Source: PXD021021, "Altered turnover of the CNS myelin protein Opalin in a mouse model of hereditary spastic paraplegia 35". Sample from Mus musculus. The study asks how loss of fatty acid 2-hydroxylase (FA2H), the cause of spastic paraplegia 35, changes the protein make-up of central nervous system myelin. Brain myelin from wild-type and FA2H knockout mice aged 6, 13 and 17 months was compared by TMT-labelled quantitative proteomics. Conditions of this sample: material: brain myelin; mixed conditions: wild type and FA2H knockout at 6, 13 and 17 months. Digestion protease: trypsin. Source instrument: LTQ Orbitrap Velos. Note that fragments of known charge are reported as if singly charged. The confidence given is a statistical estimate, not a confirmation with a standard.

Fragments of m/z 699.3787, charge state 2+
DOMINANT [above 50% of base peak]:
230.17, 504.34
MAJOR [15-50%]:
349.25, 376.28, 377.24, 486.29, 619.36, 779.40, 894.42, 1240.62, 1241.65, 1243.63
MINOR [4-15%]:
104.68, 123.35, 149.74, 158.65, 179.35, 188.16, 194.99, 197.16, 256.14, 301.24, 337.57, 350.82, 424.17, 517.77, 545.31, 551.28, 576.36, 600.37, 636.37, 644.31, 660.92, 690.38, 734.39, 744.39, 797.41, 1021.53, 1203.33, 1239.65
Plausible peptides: {"(+229.16)-FC(+71.04)LDN(+0.98)GAK(+229.16)": 0.99}
Modified residues: a TMT 6/10/11-plex tag on the N-terminus, propionamide on C2, deamidation on N5 and a TMT 6/10/11-plex tag on K8
Precursor error: +0.2 ppm
Cleavages seen: 6 of 7
From protein: Phosphoglycerate kinase 1 (Pgk1, P09411)
Position in protein: 49-56
Species: Mus musculus
Residues whose order the peaks leave open: G6-A7
Identified fragments:
376.28	y1
504.34	y3
619.36	y4
734.39	y5
1021.53	y7
377.24	b1
551.28	b2
779.40	b4
894.42	b5
349.25	a1
636.37	a3
690.38	precursor-H2O++
230.17	whole tag